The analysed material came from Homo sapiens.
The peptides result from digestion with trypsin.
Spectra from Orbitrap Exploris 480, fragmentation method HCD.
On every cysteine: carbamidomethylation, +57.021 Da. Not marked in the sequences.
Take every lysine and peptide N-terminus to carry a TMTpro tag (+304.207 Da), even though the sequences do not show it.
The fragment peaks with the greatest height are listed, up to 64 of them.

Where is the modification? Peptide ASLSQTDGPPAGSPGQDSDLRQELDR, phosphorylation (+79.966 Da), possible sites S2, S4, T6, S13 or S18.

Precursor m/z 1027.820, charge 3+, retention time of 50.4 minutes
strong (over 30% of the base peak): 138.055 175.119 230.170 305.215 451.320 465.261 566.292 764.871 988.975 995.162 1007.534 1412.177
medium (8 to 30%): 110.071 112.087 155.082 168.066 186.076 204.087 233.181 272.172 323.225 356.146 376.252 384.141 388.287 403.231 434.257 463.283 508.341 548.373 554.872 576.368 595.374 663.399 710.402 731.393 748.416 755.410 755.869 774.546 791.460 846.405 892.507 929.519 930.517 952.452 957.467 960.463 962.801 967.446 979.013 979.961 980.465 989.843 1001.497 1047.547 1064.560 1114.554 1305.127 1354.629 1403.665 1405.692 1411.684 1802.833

Evidence: y9++ at 566.292 and y13++ at 764.871. Fits S13. Does not fit S18. The site that agrees with b6+ at 892.507, b7+ at 1007.534 and b8+ at 1064.560 is S13 and not T6. Looking at b4+ at 663.399, b7+ at 1007.534 and b8+ at 1064.560, the match is with S13, not with S4. It is on S13, making the peptide ASLSQTDGPPAGS(+79.97)PGQDSDLRQELDR.

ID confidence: 0.99
Interpreted peaks: 175.119 y1+, 403.231 y3+, 929.519 y7+, 465.261 y7++, 566.292 y9++, 764.871 y13++, 376.252 b1+, 463.283 b2+, 576.368 b3+, 663.399 b4+, 791.460 b5+, 892.507 b6+, 1007.534 b7+, 1064.560 b8+, 1114.554 y9-NH3+, 755.869 y13-H2O++, 960.463 y18-H3PO4++, 988.975 y19-H3PO4++, 548.373 a3+, 995.162 prec-H3PO4+++, 155.082 internal GP, 112.087 Imm-R-NH3, 305.215 cleaved tag